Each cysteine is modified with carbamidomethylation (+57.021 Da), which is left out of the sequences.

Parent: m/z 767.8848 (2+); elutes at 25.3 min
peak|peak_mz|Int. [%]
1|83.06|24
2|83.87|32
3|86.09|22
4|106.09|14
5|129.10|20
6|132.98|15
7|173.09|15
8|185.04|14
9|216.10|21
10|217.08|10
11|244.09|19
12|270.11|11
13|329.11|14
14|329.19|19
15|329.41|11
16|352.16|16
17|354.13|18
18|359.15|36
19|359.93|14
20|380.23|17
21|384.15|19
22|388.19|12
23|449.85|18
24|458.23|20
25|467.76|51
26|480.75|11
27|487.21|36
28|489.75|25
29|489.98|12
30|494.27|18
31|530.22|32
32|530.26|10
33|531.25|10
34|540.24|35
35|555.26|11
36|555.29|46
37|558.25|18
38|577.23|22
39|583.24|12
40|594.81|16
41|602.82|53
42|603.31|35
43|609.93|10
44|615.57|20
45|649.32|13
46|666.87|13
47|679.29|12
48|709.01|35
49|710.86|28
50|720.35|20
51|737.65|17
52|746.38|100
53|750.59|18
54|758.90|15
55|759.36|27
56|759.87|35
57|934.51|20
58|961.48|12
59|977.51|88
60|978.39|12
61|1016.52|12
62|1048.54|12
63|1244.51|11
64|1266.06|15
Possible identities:
#1 ATDAGAAPGPK(+43.01)PEPGR, probability 40%
Observed mass: 1533.755 Da
Peak labels: {"b2": 173.09, "b3-18": 270.11, "y3": 329.19, "b4": 359.15, "y4": 458.23, "y9-17^2": 480.75, "b6": 487.21, "b12-18^2": 530.26, "b7-18": 540.24, "y5": 555.29, "b7": 558.25, "precursor-17^2": 759.36, "y9": 977.51, "y10": 1048.54}

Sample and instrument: Sample: Haloferax mediterranei ATCC 33500. Experimental condition: strain: R-4 (ATCC 33500); material: membrane fraction (detergent micelles); genotype: wild type; treatment: anaerobic with 50 mM nitrate (denitrifying); time: 6 days anaerobic incubation; medium: 20% salt water with 0.5% yeast extract; extract: Triton X-100 solubilised membrane proteins; method: reversed-phase peptide LC, positive ESI QTOF, Auto MS/MS. The peptides result from digestion with trypsin. Spectra were acquired by CID fragmentation.